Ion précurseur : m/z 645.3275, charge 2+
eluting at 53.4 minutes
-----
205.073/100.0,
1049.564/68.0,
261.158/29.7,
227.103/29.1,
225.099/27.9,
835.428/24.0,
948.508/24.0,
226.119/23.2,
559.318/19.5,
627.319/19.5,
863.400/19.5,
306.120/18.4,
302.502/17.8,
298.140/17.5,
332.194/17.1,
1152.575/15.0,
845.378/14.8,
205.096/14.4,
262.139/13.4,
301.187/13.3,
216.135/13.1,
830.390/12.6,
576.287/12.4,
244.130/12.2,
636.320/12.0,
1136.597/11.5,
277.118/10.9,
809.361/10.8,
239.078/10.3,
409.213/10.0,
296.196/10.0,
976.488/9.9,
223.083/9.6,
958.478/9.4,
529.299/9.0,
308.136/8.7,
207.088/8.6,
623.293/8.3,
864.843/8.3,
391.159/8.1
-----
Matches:
* H[+15.9949]STIFENLANK (prob. 70%)
Fragment matches:
-----
205.073/100.0 = ?,
1049.564/68.0 = y9+,
261.158/29.7 = y2+,
227.103/29.1 = ?,
225.099/27.9 = ?,
835.428/24.0 = y7+,
948.508/24.0 = y8+,
226.119/23.2 = ?,
559.318/19.5 = y5+,
627.319/19.5 = ?,
863.400/19.5 = ?,
306.120/18.4 = ?,
302.502/17.8 = ?,
298.140/17.5 = ?,
332.194/17.1 = y3+,
1152.575/15.0 = ?,
845.378/14.8 = b7+,
205.096/14.4 = ?,
262.139/13.4 = ?,
301.187/13.3 = ?,
216.135/13.1 = ?,
830.390/12.6 = ?,
576.287/12.4 = ?,
244.130/12.2 = y2-NH3+,
636.320/12.0 = prec-H2O++,
1136.597/11.5 = y10+,
277.118/10.9 = ?,
809.361/10.8 = ?,
239.078/10.3 = ?,
409.213/10.0 = y7-H2O++,
296.196/10.0 = ?,
976.488/9.9 = ?,
223.083/9.6 = b2-H2O+,
958.478/9.4 = b8+,
529.299/9.0 = ?,
308.136/8.7 = ?,
207.088/8.6 = ?,
623.293/8.3 = ?,
864.843/8.3 = ?,
391.159/8.1 = int. FEN
-----

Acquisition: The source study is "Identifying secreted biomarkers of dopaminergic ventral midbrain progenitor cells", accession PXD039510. The sample was taken from Homo sapiens. Experimental condition: method: label-free LC-MS/MS, Q Exactive HF-X. The enzyme used for digestion was trypsin. Acquired with HCD fragmentation.